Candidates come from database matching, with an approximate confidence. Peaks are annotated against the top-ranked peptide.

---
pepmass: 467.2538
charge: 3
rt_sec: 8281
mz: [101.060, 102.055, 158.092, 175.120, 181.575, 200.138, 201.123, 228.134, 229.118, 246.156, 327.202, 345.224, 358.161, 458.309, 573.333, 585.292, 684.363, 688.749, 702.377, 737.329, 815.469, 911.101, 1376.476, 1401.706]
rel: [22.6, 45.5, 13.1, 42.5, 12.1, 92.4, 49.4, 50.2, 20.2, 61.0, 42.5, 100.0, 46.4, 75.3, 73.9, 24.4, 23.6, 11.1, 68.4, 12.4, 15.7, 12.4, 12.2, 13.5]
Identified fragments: 175.120 y1 +R; 246.156 y2 +A; 345.224 y3 +V; 458.309 y4 +L; 573.333 y5 +D; 702.377 y6 +E; 815.469 y7 +I; 228.134 b2 +NI; 327.202 b3 +V; 585.292 b5 +EE; 158.092 y1-NH3; 684.363 y6-H2O; 200.138 a2; 201.123 int. VE-CO; 229.118 int. VE; 358.161 int. VEE; 102.055 immonium E
First choice: NIVEEIEDLVAR (99%)
Calculated monoisotopic mass: 1398.7355 Da
Error: +2.9 ppm
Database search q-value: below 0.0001
From protein: Dolichyl-diphosphooligosaccharide--protein glycosyltransferase subunit 2 (Rpn2, Q9DBG6)
Protein positions: 179-190
Order taken from the database: N1-I2

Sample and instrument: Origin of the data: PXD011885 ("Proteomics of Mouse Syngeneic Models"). This sample is of Mus musculus origin. Experimental condition: strain: 4T1; tumor type: breast cancer; extract: membrane-enriched fraction. The peptides result from digestion with trypsin. Measured on Q Exactive (HCD).